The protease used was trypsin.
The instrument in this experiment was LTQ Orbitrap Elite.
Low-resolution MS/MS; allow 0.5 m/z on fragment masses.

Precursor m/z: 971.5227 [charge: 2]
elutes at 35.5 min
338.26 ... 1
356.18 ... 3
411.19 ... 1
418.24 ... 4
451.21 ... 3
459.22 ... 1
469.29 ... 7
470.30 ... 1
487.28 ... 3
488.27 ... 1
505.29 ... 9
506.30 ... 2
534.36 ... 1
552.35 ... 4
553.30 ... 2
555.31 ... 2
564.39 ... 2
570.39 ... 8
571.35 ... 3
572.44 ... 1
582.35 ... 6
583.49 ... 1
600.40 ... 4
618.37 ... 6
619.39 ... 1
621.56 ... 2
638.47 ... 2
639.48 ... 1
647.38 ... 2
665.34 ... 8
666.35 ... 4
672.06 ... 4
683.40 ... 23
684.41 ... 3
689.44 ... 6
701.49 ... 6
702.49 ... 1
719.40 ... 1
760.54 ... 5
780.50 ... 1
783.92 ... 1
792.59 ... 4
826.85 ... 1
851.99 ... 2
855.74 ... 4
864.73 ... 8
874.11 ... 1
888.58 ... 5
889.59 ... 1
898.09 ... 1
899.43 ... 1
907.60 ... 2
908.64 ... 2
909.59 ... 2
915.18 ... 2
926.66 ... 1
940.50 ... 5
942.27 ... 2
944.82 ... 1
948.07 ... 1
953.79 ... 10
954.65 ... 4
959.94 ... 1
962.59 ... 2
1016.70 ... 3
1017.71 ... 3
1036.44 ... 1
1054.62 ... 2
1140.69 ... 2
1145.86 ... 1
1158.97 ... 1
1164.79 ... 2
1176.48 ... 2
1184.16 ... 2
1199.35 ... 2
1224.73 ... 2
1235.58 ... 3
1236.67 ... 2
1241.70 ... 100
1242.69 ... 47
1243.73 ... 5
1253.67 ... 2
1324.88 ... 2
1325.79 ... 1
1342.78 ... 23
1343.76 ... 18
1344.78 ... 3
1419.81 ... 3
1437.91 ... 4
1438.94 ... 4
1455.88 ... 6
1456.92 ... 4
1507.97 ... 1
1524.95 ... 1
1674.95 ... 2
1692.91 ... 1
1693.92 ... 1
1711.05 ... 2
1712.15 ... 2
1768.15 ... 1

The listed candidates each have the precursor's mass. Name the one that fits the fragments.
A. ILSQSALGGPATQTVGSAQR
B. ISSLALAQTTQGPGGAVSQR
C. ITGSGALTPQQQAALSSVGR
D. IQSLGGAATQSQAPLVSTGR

Result: C, ITGSGALTPQQQAALSSVGR. b and y ions that find a matching peak: 7 for A, 4 for B, 27 for C and 4 for D.

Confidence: near certain
Annotation:
- y_4, 418.24
- y_5, 505.29
- y_6, 618.37
- y_7, 689.44
- y_8, 760.54
- y_9, 888.58
- y_10, 1016.70
- y_12, 1241.70
- y_13, 1342.78
- y_13²⁺, 672.06
- y_14, 1455.88
- y_16²⁺, 792.59
- y_18²⁺, 864.73
- y_19²⁺, 915.18
- b_8, 701.49
- y_12-NH3, 1224.73
- b_6-H2O, 469.29
- b_7-H2O, 582.35
- b_8-H2O, 683.40
- b_10-H2O, 908.64
- b_12-H2O, 1164.79
- b_15-H2O, 1419.81
- b_6-H2O+i, 470.30
- y_5+i, 506.30
- b_7-H2O+i, 583.49
- y_6+i, 619.39
- b_8+i, 702.49
- y_9+i, 889.59
- y_10+i, 1017.71
- y_12+i, 1242.69
- y_13+i, 1343.76
- y_14+i, 1456.92